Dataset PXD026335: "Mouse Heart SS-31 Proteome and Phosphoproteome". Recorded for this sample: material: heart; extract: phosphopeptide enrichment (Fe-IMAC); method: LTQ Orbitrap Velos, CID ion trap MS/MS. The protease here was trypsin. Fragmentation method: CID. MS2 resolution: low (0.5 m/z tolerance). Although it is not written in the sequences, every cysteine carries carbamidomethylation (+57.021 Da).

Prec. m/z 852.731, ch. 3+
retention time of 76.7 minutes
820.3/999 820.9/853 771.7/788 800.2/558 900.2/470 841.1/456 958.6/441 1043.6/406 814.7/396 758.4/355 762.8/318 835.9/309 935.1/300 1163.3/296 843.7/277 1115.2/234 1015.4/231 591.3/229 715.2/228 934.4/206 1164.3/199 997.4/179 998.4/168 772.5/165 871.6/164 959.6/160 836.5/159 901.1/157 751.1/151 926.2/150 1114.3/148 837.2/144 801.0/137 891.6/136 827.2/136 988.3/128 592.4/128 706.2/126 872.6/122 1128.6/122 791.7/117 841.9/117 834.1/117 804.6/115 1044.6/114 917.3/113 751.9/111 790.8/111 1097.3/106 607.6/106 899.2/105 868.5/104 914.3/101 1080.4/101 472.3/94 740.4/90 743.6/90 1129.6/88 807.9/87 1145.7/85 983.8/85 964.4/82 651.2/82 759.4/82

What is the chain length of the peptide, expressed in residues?
Residues: 23.

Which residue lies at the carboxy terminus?
R, that is, arginine.

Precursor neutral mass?
2555.171 Da, found by subtracting 1.00728 from the m/z and multiplying the difference by 3.

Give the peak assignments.
591.3: y5
607.6: b12++
715.2: b14++
740.4: y6-H2O
743.6: b7
758.4: y6
759.4: y6 isotope
771.7: b15++
800.2: y14++
820.3: precursor-H3PO4+++
835.9: b16++
843.7: y15++
871.6: b8
900.2: b17++
958.6: b9
959.6: b9 isotope
997.4: y8-H2O
1015.4: y8
1114.3: b21-H3PO4++ or y20++
1128.6: y9
1129.6: y9 isotope
1163.3: b21++

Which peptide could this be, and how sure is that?
TARPFGIQSPGTSQIEQS(ph)PMMGR
Match confidence: confident, 99%

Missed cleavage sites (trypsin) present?
The peptide contains none.

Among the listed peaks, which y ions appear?
y5, y6, y8, y9, y14 and y15.

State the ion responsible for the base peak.
The signal at m/z 820.3 is annotated precursor-H3PO4+++: the whole peptide after loss of phosphoric acid.

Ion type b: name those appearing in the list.
b7, b8, b9, b12, b14, b15, b16, b17 and b21.